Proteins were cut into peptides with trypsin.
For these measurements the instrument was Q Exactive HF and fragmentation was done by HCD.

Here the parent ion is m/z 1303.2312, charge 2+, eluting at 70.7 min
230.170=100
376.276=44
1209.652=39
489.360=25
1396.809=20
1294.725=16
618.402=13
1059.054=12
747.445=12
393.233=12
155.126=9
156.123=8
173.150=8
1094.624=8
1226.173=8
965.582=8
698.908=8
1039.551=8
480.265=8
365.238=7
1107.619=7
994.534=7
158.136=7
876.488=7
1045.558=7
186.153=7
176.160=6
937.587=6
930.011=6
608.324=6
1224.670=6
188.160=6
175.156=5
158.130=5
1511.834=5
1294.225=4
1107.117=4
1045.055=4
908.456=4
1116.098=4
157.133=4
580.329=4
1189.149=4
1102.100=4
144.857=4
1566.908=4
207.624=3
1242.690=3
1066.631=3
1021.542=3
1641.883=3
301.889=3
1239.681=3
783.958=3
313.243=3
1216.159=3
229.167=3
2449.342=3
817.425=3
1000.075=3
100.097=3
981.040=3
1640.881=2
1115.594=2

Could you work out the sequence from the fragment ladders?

The precursor sits at m/z 1303.2312 with charge 2+, so the neutral mass is 2604.448 Da.

y series from the C-terminal end, starting value H2O + H+ (19.018):
y1 376.276: +357.258 = K(+229.16)
y2 489.360: +113.084 = L/I
y3 618.402: +129.042 = E
y4 747.445: +129.043 = E
y5 876.488: +129.043 = E
y6 1039.551: +163.063 = Y
y7 1396.809: +357.258 = K(+229.16)
y8 1511.834: +115.025 = D
y9 1640.881: +129.047 = E
From the final y ion to the full peptide (MH+): 964.57 = a gap of unknown composition

With a proton (1.007) as the starting point, the b ladder from the N-terminus reads:
b1 393.233: +392.226 = Y with the terminal +229.16
b2 480.265: +87.032 = S
b3 608.324: +128.059 = Q
b4 965.582: +357.258 = K(+229.16)
b5 1094.624: +129.042 = E
b6 1209.652: +115.028 = D
b7 1566.908: +357.256 = K(+229.16)

(+229.16)-YSQK(+229.16)EDK(+229.16)YEEEIK(+229.16) matches; calculated mass 2604.446 Da. These steps cannot tell L from I.

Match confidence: 0.99
Peak labels:
230.170	cleaved tag
376.276	y1
1209.652	b6
489.360	y2
1396.809	y7
1294.725	precursor-NH3(2+)
618.402	y3
1059.054	b11(2+)
747.445	y4
393.233	b1
1094.624	b5
965.582	b4
698.908	y7(2+)
1039.551	y6
480.265	b2
365.238	a1
1107.619	y12(2+) isotope
994.534	b10(2+)
876.488	y5
937.587	a4
930.011	b9(2+)
608.324	b3
1511.834	y8
1294.225	precursor-H2O(2+)
1107.117	y12(2+)
1116.098	b12(2+) isotope
580.329	a3
1566.908	b7
1066.631	a5
1021.542	y6-H2O
1641.883	y9 isotope
783.958	b7(2+)
1640.881	y9
1115.594	b12(2+)